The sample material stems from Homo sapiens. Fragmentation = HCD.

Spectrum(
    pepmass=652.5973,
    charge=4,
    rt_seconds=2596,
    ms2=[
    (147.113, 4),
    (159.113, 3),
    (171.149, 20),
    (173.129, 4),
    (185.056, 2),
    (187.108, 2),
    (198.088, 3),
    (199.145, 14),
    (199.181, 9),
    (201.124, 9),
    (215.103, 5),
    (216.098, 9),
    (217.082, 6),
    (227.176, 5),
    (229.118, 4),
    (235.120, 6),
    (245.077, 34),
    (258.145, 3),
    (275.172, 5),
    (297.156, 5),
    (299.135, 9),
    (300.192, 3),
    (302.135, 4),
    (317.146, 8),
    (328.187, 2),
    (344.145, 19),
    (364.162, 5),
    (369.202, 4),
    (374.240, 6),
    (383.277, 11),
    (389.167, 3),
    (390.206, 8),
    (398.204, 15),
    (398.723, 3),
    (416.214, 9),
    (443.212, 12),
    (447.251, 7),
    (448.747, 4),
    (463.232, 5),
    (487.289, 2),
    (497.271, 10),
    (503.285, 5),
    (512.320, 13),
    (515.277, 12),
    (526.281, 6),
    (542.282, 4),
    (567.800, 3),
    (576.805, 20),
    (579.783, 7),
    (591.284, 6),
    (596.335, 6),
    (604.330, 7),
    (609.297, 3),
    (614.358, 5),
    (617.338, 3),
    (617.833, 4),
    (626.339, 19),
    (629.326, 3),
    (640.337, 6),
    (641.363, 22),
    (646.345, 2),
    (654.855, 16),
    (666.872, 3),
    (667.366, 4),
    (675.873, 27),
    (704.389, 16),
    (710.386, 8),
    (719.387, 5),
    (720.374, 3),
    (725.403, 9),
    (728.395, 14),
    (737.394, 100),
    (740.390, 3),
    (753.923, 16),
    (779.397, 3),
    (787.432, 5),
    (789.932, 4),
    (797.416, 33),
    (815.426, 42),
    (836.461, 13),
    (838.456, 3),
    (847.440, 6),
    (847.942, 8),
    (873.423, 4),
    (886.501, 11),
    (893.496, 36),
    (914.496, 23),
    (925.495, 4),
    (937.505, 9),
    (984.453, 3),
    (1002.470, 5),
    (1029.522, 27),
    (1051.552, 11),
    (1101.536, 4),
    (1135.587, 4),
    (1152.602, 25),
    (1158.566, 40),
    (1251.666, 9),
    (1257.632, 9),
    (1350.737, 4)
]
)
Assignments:
- 147.113: y1+
- 159.113: int SV-CO
- 171.149: int VV-CO
- 173.129: int VT-CO
- 187.108: int SV
- 198.088: int TN-H2O
- 199.145: int VV
- 199.181: int LI-CO
- 201.124: int VT
- 215.103: int VD
- 216.098: int TN
- 217.082: int ES
- 227.176: int LI
- 229.118: int EV
- 235.120: int PH
- 245.077: int DE
- 258.145: y2-NH3+
- 275.172: y2+
- 299.135: int TNT-H2O
- 300.192: int VVT
- 302.135: int SVD
- 317.146: int TNT
- 328.187: int EVV
- 344.145: int VDE
- 364.162: int PHE
- 369.202: y6++
- 374.240: y3+
- 383.277: b3+
- 389.167: int SSVD
- 416.214: int VTNT
- 443.212: int VDEV
- 448.747: b8-H2O++
- 463.232: int VPHE
- 503.285: y4+
- 512.320: b4+
- 526.281: y9++
- 567.800: y10-H2O++
- 576.805: y10++
- 579.783: b10++
- 617.338: y11-H2O++
- 626.339: y11++
- 629.326: b11++
- 640.337: y5+
- 641.363: b5+
- 666.872: y12-H2O++
- 667.366: y12-NH3++
- 675.873: y12++
- 710.386: b6-H2O+
- 719.387: y6-H2O+
- 720.374: y6-NH3+
- 725.403: y13++
- 728.395: b6+
- 737.394: y6+
- 787.432: a7+
- 789.932: y14++
- 797.416: b7-H2O+
- 815.426: b7+
- 836.461: y7+
- 847.440: y15++
- 847.942: y15++ iso1
- 886.501: a8+
- 914.496: b8+
- 937.505: y8+
- 1029.522: b9+
- 1051.552: y9+
- 1152.602: y10+
- 1158.566: b10+
- 1251.666: y11+
- 1257.632: b11+
- 1350.737: y12+
Candidate peptides:
1. RLIEESSVDEVVVTNTVPHEVQK (0.99)
Modified residues: none; Cleavages seen: 20 of 22; Source protein: Phosphoribosyl pyrophosphate synthase-associated protein 1 (PRPSAP1, Q14558); Protein's organism: Homo sapiens; Precursor neutral mass: 2606.360 Da